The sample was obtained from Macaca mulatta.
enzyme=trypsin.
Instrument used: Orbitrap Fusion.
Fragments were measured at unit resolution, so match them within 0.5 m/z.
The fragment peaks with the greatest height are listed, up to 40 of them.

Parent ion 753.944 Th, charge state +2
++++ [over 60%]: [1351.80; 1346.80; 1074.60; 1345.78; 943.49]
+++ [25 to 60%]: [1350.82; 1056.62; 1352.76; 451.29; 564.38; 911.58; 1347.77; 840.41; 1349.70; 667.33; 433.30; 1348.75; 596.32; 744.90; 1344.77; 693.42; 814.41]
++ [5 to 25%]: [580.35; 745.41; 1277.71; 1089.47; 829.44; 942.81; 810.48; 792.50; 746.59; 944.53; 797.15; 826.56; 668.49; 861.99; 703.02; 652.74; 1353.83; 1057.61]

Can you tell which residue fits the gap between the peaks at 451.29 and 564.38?
For a gap of 113.09, the match is leucine or isoleucine (L/I), with residue mass 113.08.

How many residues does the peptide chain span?
The peptide is 7 residues long.

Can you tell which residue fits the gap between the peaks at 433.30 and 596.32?
Gap 163.02: tyrosine (Y), residue mass 163.06.

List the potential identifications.
1) [TMTpro]-QYAFELK[TMTpro] - 99%

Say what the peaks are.
b_1 = 433.30, y_1 = 451.29, y_2 = 564.38, b_2 = 596.32, b_3 = 667.33, b_3 isotope = 668.49, y_3 = 693.42, p-H2O++ = 744.90, b_4 = 814.41, y_4 = 840.41, y_5 = 911.58, b_5 = 943.49, b_5 isotope = 944.53, b_6 = 1056.62, y_6 = 1074.60

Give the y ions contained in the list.
y1, y2, y3, y4, y5 and y6.

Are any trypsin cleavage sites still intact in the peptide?
Missed cleavages: none.

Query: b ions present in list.
b1, b2, b3, b4, b5 and b6.

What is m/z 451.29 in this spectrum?
The peak at m/z 451.29 is the ion y_1, which here means the last residue (K), charge 1+.